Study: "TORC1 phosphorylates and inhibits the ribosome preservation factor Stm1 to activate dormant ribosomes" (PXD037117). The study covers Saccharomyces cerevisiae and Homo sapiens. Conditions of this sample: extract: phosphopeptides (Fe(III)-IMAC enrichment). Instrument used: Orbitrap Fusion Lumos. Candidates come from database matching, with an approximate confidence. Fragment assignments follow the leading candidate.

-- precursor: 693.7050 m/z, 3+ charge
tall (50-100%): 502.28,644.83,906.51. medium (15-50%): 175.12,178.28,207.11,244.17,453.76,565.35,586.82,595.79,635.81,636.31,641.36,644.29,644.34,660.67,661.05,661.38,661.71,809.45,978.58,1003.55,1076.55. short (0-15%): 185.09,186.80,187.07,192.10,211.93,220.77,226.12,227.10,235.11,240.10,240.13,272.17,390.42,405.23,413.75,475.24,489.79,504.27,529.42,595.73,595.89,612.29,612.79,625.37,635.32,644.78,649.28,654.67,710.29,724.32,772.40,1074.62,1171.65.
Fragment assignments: no ion series assigned
Best hit: no confident match